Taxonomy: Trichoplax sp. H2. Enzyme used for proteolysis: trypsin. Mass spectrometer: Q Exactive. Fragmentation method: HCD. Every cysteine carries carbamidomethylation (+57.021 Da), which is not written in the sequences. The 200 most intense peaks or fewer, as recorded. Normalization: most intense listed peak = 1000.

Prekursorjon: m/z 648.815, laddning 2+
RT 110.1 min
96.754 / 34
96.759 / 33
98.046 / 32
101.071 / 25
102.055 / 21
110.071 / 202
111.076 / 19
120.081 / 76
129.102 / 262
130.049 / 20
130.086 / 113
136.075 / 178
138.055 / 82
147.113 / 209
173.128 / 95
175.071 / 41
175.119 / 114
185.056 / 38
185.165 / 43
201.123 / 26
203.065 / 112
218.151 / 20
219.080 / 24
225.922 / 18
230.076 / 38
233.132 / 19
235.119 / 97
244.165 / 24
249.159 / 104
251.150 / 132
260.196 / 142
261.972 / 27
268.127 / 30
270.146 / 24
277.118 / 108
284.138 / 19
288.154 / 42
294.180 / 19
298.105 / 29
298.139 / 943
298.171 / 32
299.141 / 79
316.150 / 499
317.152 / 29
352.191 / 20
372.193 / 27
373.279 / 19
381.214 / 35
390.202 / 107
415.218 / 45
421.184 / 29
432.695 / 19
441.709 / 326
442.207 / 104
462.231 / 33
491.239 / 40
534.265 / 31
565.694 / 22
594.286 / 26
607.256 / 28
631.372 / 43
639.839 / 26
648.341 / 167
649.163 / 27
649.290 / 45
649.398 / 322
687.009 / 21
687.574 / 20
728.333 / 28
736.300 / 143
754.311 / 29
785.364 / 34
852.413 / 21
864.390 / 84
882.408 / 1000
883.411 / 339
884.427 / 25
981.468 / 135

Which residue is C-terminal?
It is lysine (K).

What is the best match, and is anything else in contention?
DSIVPGHEWEK (firm, 99%)

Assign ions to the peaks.
102.055 (imm E), 110.071 (imm H), 111.076 (imm H M+1), 129.102 (y1-H2O), 130.086 (y1-NH3), 147.113 (y1), 173.128 (internal-SI-CO), 175.071 (a2), 185.056 (b2-H2O), 201.123 (internal-SI), 203.065 (b2), 288.154 (a3), 298.139 (b3-H2O), 299.141 (b3-H2O M+1), 316.150 (b3), 317.152 (b3 M+1), 415.218 (b4), 421.184 (internal-PGHE), 432.695 (y7-H2O²⁺), 441.709 (y7²⁺), 442.207 (y7²⁺ M+1), 462.231 (y3), 491.239 (y8²⁺), 728.333 (y5), 736.300 (internal-PGHEWE), 785.364 (y6), 864.390 (y7-H2O), 882.408 (y7), 883.411 (y7 M+1), 981.468 (y8)

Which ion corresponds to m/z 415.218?
That peak, m/z 415.218, is b4: the first 4 residues (DSIV), charge 1+.

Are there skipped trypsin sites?
No missed cleavages.